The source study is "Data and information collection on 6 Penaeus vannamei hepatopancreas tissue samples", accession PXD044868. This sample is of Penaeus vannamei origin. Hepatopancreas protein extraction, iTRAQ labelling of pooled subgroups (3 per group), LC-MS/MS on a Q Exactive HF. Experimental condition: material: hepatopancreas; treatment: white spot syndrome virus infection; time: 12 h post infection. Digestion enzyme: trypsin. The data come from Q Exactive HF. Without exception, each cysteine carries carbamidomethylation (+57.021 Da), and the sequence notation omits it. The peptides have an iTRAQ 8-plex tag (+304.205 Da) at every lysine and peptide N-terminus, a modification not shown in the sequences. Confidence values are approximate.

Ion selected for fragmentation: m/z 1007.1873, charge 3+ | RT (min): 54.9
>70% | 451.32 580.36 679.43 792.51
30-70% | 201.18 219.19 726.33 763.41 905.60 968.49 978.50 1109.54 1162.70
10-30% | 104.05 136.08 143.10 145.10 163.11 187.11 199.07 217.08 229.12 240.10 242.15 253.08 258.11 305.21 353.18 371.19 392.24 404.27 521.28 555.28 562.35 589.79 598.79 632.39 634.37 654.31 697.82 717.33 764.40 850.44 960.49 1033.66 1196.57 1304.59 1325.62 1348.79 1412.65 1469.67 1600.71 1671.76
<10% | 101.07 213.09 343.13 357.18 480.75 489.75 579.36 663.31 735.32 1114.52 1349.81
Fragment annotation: 451.32: y1 +K, 580.36: y2 +E, 679.43: y3 +V, 792.51: y4 +L, 905.60: y5 +L, 1033.66: y6 +Q, 1162.70: y7 +E, 1348.79: y9 +SV, 392.24: b1 +S, 521.28: b2 +E, 634.37: b3 +L, 763.41: b4 +E, 850.44: b5 +S, 978.50: b6 +Q, 1109.54: b7 +M, 1196.57: b8 +S, 1325.62: b9 +E, 1412.65: b10 +S, 1469.67: b11 +G, 1600.71: b12 +M, 1671.76: b13 +A, 562.35: y2-H2O, 960.49: b6-H2O, 187.11: internal SV, 199.07: internal ES-H2O, 217.08: internal ES, 229.12: internal VE, 240.10: internal EQ-H2O, 242.15: internal QL, 258.11: internal EQ, 353.18: internal EQL-H2O, 357.18: internal VEQ, 371.19: internal EQL, 101.07: immonium Q, 104.05: immonium M, 305.21: whole tag
Candidates, best first:
* SELESQMSESGMASVEQLLVEK	very strong, 99%
Backbone bonds with an ion: 20 of 21 | From protein: Protein lava lamp (C7M84_006268, A0A423TFB8) | Residues: 488-509 | Taxon: Penaeus vannamei